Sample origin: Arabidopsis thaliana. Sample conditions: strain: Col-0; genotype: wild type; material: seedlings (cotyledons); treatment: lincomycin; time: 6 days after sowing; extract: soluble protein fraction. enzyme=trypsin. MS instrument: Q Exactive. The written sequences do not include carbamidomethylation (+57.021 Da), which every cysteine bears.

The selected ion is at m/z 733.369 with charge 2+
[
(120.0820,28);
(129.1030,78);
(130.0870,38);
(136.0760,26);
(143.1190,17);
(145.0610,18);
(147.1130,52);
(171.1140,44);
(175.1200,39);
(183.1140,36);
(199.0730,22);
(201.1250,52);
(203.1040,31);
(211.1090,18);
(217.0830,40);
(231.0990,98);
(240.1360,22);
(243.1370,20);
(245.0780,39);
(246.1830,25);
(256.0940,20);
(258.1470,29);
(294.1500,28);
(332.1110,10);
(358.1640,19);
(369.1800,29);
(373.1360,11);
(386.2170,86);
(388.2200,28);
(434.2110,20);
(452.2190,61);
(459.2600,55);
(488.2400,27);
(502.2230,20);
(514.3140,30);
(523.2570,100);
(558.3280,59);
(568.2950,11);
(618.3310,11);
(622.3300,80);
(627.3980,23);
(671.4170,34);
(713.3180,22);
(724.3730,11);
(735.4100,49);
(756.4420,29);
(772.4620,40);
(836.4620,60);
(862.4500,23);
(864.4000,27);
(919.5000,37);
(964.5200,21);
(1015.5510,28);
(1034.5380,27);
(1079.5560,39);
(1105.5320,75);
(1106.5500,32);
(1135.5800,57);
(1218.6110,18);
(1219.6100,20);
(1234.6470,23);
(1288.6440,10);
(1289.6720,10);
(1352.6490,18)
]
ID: LGSEDQTIVAGTM(ox)K [almost certain]
Mods: oxidation on M13
Residues whose order the peaks leave open: G11-T12
Ion assignments: y1-H2O 129.1030 | y1-NH3 130.0870 | a2 143.1190 | y1 147.1130 | b2 171.1140 | b3-H2O 240.1360 | b3 258.1470 | y2 294.1500 | internal-SED 332.1110 | b4-H2O 369.1800 | internal-EDQ 373.1360 | y4-CH4SO 388.2200 | y4-H2O 434.2110 | y4 452.2190 | y5-CH4SO 459.2600 | b5 502.2230 | y5 523.2570 | y6-CH4SO 558.3280 | y6 622.3300 | y7-CH4SO 671.4170 | b7-H2O 713.3180 | parent-H2O++ 724.3730 | y7 735.4100 | y8-CH4SO 772.4620 | y8 836.4620 | y9 964.5200 | y10-CH4SO 1015.5510 | y10 1079.5560 | y13-CH4SO 1288.6440 | y13 1352.6490